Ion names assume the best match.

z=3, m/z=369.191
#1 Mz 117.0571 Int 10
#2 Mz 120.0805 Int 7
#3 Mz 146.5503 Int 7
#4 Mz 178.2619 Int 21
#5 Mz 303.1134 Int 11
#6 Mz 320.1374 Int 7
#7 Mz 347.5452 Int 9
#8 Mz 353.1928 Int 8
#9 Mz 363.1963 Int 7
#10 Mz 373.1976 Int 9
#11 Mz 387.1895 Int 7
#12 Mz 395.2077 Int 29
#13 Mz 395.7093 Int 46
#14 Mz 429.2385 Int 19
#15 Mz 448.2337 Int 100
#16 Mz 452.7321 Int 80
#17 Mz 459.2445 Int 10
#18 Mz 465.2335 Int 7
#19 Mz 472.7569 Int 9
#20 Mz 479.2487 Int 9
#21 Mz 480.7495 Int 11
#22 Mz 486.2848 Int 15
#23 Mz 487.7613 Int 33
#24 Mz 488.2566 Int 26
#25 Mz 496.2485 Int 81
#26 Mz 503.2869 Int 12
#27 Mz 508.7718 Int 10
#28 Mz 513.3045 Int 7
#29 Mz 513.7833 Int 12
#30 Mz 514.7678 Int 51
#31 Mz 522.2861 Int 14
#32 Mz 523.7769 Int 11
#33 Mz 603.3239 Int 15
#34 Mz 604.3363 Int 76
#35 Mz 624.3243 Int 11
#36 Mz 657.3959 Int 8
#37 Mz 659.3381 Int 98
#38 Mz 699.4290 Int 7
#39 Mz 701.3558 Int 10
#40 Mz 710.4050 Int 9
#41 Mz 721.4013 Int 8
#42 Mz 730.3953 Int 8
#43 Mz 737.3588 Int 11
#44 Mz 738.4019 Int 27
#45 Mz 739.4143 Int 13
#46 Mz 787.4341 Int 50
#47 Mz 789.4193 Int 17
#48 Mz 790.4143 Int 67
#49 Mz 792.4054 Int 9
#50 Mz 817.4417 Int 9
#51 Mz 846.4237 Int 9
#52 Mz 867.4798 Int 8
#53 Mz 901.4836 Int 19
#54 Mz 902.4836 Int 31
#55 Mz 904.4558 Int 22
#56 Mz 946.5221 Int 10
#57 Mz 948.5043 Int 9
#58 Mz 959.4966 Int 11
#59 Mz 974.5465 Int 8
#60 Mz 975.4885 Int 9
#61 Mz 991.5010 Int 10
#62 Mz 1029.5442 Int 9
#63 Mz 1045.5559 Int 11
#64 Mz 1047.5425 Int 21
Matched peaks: y8++ 487.7613; z5 659.3381; z6 +K 787.4341; z7 +N 901.4836; b3 +MGN 303.1134; c3 +MGN 320.1374; c4 +K 448.2337; c5 +R 604.3363; c6 +W 790.4143; c6++ 395.7093; c7 +N 904.4558; c7++ 452.7321; c8++ +S 496.2485; y8-NH3++ 479.2487; z7+H 902.4836; c5-H 603.3239
Leading candidate: MGNKRWNSL, probability 0.99
PTMs: none
Elemental formula: C47H76N16O13S
Intensity explained: 56%
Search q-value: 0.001
Protein match: Iron-responsive element-binding protein 2 (IREB2, P48200)
Location: 693-701
Residues the ladder does not order: none

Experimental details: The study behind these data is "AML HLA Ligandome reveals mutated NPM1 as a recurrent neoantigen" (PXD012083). The sample under study is from Homo sapiens. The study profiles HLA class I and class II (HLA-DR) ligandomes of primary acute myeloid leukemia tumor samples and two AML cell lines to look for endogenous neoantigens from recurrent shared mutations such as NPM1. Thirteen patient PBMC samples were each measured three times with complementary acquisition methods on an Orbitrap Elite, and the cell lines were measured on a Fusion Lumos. Sample conditions: clinical group: acute myeloid leukemia; extract: HLA-bound peptides (immunoprecipitation). The experiment did not involve protease digestion of the sample. The fragmentation method was EThcD.